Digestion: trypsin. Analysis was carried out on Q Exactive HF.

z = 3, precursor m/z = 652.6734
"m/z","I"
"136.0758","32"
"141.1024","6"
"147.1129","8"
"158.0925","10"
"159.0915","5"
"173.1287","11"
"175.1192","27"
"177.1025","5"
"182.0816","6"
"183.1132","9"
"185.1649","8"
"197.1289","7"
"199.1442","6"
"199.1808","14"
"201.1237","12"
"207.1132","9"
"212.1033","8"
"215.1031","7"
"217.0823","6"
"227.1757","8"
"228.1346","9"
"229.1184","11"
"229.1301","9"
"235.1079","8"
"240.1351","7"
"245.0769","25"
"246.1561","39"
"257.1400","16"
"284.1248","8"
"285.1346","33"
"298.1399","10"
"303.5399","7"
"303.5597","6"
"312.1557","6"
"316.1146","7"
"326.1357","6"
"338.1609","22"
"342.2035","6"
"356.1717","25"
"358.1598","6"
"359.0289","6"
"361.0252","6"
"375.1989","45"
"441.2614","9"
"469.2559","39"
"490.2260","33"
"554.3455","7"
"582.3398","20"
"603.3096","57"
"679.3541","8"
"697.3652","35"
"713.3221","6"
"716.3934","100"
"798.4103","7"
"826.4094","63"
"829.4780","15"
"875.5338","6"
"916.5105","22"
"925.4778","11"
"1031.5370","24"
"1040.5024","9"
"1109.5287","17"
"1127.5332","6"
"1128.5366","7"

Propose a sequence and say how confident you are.
HFAIIDEVDSILIDEAR
Probability correct: 99%

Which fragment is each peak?
158.0925 y1-17 | 173.1287 int. SI-28 | 175.1192 y1 | 183.1132 int. SI-18 | 199.1808 int. II-28 | 201.1237 int. SI | 215.1031 int. VD | 217.0823 int. DE-28 | 227.1757 int. II | 229.1184 int. ID | 229.1301 y2-17 | 245.0769 int. DE | 246.1561 y2 | 257.1400 a2 | 285.1346 b2 | 316.1146 int. DEA | 338.1609 b3-18 | 342.2035 int. IID | 356.1717 b3 | 358.1598 int. IDE | 375.1989 y3 | 441.2614 a4 | 469.2559 b4 | 490.2260 y4 | 554.3455 a5 | 582.3398 b5 | 603.3096 y5 | 679.3541 b6-18 | 697.3652 b6 | 716.3934 y6 | 798.4103 a7 | 826.4094 b7 | 829.4780 y7 | 916.5105 y8 | 925.4778 b8 | 1031.5370 y9 | 1040.5024 b9 | 1109.5287 b10-18 | 1127.5332 b10 | 1128.5366 b10+i

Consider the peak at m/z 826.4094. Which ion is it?
The ion b7 gives the peak at m/z 826.4094; it corresponds to the first 7 residues (HFAIIDE), charge 1+.

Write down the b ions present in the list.
b2, b3, b4, b5, b6, b7, b8, b9 and b10.

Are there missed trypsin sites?
Missed cleavages: none.

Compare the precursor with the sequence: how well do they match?
The error is -0.8 ppm relative to the theoretical m/z of 652.6739.